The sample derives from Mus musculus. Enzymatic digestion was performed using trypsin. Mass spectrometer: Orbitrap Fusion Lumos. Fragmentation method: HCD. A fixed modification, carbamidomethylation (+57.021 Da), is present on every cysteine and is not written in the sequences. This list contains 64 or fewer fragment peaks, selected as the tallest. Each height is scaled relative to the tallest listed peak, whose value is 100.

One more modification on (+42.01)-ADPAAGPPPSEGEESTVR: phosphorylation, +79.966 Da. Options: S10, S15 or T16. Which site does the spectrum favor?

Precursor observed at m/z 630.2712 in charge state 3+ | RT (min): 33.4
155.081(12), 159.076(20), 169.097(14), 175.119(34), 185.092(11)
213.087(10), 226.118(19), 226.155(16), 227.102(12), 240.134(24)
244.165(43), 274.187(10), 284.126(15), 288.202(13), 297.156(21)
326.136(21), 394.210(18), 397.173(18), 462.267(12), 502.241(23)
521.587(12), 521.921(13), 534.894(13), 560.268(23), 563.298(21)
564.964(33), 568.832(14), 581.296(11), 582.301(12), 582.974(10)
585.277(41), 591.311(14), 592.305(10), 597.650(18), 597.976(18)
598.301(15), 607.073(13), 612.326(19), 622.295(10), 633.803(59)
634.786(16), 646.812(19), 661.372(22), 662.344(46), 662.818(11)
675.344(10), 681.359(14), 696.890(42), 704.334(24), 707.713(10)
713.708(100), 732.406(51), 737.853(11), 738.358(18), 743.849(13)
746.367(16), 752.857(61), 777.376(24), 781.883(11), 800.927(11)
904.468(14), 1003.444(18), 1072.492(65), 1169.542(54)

The modification is located at S10, i.e. (+42.01)-ADPAAGPPPS(+79.97)EGEESTVR. Take y4 at 462.267, y5 at 591.311 and y7 at 777.376: this evidence fits S10 and not S15. Compatible with y4 at 462.267, y5 at 591.311 and y7 at 777.376: S10. Not compatible: T16.

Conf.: 99%
Interpreted peaks:
175.119 → y1
226.118 → int AGP
240.134 → int PAA
274.187 → y2
284.126 → int DPA
297.156 → int PAAG
326.136 → b3
394.210 → int PAAGP
397.173 → b4
462.267 → y4
585.277 → y11-H3PO4^2+
591.311 → y5
633.803 → y12-H3PO4^2+
777.376 → y7
781.883 → y16-H3PO4^2+
1072.492 → y10-H3PO4
1169.542 → y11-H3PO4